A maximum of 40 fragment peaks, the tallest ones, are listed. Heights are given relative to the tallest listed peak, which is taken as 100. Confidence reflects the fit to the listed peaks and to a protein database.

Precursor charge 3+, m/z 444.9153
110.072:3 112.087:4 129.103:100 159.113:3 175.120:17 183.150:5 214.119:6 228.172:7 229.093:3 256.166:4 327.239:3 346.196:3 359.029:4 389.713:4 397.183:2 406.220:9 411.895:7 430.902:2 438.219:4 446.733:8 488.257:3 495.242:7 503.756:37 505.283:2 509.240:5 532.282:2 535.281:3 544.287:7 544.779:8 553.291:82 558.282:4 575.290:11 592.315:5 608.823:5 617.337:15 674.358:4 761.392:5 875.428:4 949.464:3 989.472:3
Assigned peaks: 112.087 immonium R-NH3, 175.120 y1, 214.119 VN internal, 228.172 b2, 229.093 NN internal, 327.239 b3, 346.196 y6²⁺, 389.713 y7²⁺, 406.220 b8-NH3²⁺, 411.895 y11³⁺, 438.219 y8-NH3²⁺, 446.733 y8²⁺, 488.257 y4-NH3, 495.242 y9-NH3²⁺, 503.756 y9²⁺, 505.283 y4, 544.287 y10-H2O²⁺, 544.779 y10-NH3²⁺, 553.291 y10²⁺, 575.290 y5-NH3, 592.315 y5, 608.823 y11-NH3²⁺, 617.337 y11²⁺, 674.358 y6-NH3, 761.392 y7-NH3, 875.428 y8-NH3, 989.472 y9-NH3
Top hit: VKVNNSVSSSRR, probability 0.99
Monoisotopic mass: 1331.7270 Da; Precursor mass error: -2.2 ppm; Explained intensity: 66%; Backbone bonds with an ion: 9 of 11; Organism: Neurospora crassa; Observed mass: 1331.724 Da; Order not fixed by the main ion series: S9-R11

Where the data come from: The biological material was derived from Neurospora crassa. Recorded for this sample: strain: FGSC 2489; genotype: wild type; medium: Vogel's salts, pre-grown on 2% sucrose; treatment: D-xylose; dose: 2 mM; time: 2 minute. Digested with trypsin. Spectra were acquired on Q Exactive.